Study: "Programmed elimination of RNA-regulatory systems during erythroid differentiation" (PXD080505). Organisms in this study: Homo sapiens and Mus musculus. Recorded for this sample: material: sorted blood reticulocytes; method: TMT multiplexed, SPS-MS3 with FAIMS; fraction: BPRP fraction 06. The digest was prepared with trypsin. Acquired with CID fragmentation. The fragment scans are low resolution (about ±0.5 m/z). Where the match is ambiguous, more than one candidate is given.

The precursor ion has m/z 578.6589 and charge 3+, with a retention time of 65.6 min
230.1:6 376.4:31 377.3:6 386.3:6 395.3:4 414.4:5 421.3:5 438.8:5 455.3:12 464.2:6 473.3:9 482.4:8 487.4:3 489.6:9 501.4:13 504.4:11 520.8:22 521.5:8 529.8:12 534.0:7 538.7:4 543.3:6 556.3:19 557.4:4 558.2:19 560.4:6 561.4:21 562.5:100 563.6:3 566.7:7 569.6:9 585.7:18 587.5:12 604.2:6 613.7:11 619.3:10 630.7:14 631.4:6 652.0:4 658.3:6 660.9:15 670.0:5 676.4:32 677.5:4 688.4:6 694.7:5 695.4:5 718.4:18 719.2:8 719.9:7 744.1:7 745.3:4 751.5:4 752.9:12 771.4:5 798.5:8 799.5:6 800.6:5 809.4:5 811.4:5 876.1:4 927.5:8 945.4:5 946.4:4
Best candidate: TQAIFPISSLGDQK(+229.16)
Confidence in the match: secure
PTMs: a TMT 6/10/11-plex tag on K14
Formula: C75[13C]4H129N18[15N]O24
Error: -0.8 ppm
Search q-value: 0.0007
Source protein: Protein 4.2 (Epb42, P49222)
Location: 75-88
Protein's organism: Mus musculus
Order not shown by the fragments: T1-Q2, A3-I4
Peaks accounted for:
376.4,y1
504.4,y2
619.3,y3
676.4,y4
395.3,y5^2
438.8,y6^2
482.4,y7^2
587.5,y9^2
660.9,y10^2
752.9,y12^2
230.1,b2
414.4,b4
561.4,b5
658.3,b6
771.4,b7
558.2,b11^2
487.4,y2-NH3
473.3,b9^2 or y7-H2O^2
677.5,y4 13C